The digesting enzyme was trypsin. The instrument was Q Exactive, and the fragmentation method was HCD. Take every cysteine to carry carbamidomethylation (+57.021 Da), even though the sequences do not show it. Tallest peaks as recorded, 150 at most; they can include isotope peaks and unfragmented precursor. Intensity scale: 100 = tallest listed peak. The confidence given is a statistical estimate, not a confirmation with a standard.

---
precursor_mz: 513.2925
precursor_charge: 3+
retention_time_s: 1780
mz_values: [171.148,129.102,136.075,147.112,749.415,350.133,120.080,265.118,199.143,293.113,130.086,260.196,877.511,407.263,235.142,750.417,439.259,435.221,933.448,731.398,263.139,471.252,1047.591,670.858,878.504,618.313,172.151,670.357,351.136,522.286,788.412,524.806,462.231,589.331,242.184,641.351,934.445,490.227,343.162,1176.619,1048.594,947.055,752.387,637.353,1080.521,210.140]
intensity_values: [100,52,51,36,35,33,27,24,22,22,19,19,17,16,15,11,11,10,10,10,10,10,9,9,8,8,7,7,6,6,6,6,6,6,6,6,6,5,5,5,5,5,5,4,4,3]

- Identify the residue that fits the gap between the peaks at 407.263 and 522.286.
  The spacing comes out at 115.023. That corresponds to aspartate (D), residue mass 115.027.

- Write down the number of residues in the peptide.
  The peptide is 14 residues long.

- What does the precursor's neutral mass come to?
  (m/z − 1.00728) × 3 = 1536.856 Da.

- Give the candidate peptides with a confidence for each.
  #1 VVYEGLKGGLDFLK, 0.99

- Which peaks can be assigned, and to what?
  147.112 y_1
260.196 y_2
407.263 y_3
522.286 y_4
749.415 y_7
877.511 y_8
439.259 y_8^2
670.357 y_12^2
199.143 b_2
129.102 y_1-H2O
130.086 y_1-NH3
242.184 y_2-H2O
731.398 y_7-H2O
171.148 a_2
235.142 internal VY-CO
263.139 internal VY
265.118 internal YE-CO
293.113 internal YE
343.162 internal GGLD
350.133 internal YEG
120.080 F immonium
136.075 Y immonium
172.151 a_2 13C
351.136 internal YEG 13C
670.858 y_12^2 13C
750.417 y_7 13C

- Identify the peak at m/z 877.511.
  m/z 877.511: y_8, the last 8 residues (KGGLDFLK), charge 1+.

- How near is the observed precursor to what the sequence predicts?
  The expected m/z is 513.2923, making the error +0.3 ppm.

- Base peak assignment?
  At m/z 171.148: a_2, corresponding to the first 2 residues (VV), charge 1+, minus CO.

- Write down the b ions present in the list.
  b2.